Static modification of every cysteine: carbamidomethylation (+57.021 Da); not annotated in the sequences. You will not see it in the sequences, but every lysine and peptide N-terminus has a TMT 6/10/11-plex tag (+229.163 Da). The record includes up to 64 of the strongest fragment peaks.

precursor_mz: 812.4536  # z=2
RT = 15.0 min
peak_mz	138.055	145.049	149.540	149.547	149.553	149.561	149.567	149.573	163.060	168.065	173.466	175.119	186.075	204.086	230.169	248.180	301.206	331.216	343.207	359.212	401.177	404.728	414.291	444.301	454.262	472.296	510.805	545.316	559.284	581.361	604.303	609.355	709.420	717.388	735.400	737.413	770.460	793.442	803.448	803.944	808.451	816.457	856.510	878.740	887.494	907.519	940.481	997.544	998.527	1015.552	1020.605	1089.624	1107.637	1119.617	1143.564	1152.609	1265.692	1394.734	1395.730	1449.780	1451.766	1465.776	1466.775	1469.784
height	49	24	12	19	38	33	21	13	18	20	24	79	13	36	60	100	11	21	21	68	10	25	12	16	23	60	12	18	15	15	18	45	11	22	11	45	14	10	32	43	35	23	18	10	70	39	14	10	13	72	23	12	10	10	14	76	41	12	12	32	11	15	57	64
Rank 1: ELHQAVLSVQDR
Reliability: near certain
Elemental formula: C67[13C]4H119N20[15N]O22; Mass error: -1.0 ppm; Explained intensity: 58%; Cleavages seen: 9 of 11; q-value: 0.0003; Protein match: EKC/KEOPS complex subunit GON7 (CTHT_0004960, G0RY06); Protein positions: 42-53; Protein's organism: Chaetomium thermophilum
Assignments: 175.12: y1 +R, 604.30: y5, 717.39: y6 +L, 816.46: y7 +V, 887.49: y8 +A, 1015.55: y9 +Q, 1152.61: y10 +H, 1265.69: y11 +L, 359.21: b1 +E, 472.30: b2 +L, 609.36: b3 +H, 737.41: b4 +Q, 808.45: b5 +A, 907.52: b6 +V, 454.26: b6++, 1020.61: b7 +L, 510.81: b7++, 1107.64: b8 +S, 1449.78: b11 +VQD, 401.18: y3-NH3, 997.54: y9-H2O, 998.53: y9-NH3, 1089.62: b8-H2O, 545.32: b8-H2O++, 331.22: a1, 444.30: a2, 581.36: a3, 709.42: a4, 803.45: precursor-H2O++, 803.94: precursor-NH3++, 230.17: tag ion

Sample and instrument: In terms of species, the sample is from Thermochaetoides thermophila. The sample: strain: CGMCC 3.17990; material: mycelium; medium: CCM medium; time: 3 days growth; temperature: 30, 50 and 55 °C mixed in one TMT set; fraction: 18. The digest was prepared with trypsin. Acquisition: HCD on Q Exactive Plus.